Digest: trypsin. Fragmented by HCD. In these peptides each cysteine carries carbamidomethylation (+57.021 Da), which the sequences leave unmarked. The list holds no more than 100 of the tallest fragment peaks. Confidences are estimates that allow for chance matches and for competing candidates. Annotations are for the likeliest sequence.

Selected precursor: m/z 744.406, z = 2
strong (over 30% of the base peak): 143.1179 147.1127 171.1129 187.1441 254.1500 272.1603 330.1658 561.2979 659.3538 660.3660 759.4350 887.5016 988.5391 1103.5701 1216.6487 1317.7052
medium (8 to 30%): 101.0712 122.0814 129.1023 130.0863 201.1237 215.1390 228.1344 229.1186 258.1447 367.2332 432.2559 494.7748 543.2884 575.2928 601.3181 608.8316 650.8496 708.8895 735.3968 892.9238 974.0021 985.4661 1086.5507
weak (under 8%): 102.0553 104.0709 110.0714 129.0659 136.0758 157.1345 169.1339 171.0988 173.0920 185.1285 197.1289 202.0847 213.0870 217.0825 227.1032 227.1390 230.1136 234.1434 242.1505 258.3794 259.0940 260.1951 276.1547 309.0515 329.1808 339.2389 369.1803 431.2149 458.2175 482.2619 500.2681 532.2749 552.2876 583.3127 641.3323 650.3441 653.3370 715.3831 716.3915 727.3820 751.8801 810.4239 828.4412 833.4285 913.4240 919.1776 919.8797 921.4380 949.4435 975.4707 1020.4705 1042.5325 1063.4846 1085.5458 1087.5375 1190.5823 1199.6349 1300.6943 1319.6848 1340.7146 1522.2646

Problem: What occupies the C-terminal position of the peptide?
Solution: K (lysine).

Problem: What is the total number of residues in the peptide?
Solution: The peptide is 13 residues long.

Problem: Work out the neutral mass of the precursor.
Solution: Neutral mass = 2 × (m/z − 1.00728) = 1486.797 Da.

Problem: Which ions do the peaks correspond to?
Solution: 1103.57: y9 | 659.35: y11++ | 143.12: a2 | 171.11: b2 | 988.54: y8 | 272.16: b3 | 660.37: y5 | 254.15: b3-H2O | 1317.71: y11 | 759.44: y6 | 187.14: internal TL-CO | 330.17: internal TLD | 561.30: y4 | 1216.65: y10 | 147.11: y1 | 887.50: y7 | 432.26: y3 | 129.10: y1-H2O | 608.83: y10++ | 130.09: y1-NH3 | 215.14: internal TL | 201.12: internal VT | 367.23: b4-H2O | 1086.55: y9-NH3 | 735.40: precursor-H2O++ | 101.07: imm. Q | 494.77: y8++ | 543.29: y4-H2O | 228.13: internal QV | 601.32: b6 | 708.89: y12++ | 258.14: y2-H2O | 229.12: internal LD | 650.34: y11-H2O++ | 500.27: b5 | 431.21: internal TLDT | 197.13: internal TL-H2O | 552.29: y9++ | 217.08: internal DT | 1199.63: y10-NH3 | 583.31: b6-H2O | 329.18: internal TQV | 828.44: b8 | 102.06: imm. E | 482.26: b5-H2O | 276.15: y2 | 230.11: internal TQ

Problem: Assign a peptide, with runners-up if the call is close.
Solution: AVTLDTQVVEREK 0.99

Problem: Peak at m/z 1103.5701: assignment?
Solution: m/z: 1103.5701 | Ion: y9 | Description: the last 9 residues (DTQVVEREK), charge 1+

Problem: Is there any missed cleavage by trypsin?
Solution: 1 found, after R11.

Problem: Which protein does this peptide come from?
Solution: Protein SERAC1 (SERAC1, Q96JX3), residues 58 to 70.

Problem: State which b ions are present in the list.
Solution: b2, b3, b5, b6 and b8.